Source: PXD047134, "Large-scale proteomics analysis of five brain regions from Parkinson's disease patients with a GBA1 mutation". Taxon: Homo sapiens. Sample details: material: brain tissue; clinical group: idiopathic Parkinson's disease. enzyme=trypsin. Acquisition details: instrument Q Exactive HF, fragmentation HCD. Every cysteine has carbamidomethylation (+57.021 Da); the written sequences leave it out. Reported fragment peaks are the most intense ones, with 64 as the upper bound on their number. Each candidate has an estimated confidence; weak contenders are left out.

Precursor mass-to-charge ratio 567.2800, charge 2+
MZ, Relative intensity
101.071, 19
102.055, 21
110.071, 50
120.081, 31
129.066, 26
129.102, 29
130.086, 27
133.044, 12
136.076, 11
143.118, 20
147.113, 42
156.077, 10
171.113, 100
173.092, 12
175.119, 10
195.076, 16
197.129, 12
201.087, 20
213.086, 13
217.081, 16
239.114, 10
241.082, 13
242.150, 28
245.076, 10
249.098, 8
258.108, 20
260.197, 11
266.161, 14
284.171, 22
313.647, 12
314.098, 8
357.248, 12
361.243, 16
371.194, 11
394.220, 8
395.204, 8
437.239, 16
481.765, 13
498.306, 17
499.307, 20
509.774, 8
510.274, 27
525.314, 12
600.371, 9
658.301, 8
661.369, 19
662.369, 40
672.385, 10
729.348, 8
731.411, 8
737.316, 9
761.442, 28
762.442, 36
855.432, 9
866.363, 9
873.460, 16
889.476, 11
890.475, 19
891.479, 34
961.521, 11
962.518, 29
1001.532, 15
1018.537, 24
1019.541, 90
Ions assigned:
147.113  y1 +K
260.197  y2 +I
357.248  y3 +P
600.371  y6 +ATA
731.411  y7 +M
889.476  y9 +SA
245.076  b2 +DE
129.102  y1-H2O
130.086  y1-NH3
314.098  b3-H2O
217.081  a2
102.055  Imm-E
Assignment: DESAMATAPIK - good
Modified residues: none
Chemical formula: C47H80N12O18S
Explained intensity: 16%
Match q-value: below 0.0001
Likely co-fragmented peptide: LGAEVYHTLK [z=2] - b2 171.113, b3 242.150, y3 361.243, b4 371.194, y4 498.306, y5 661.369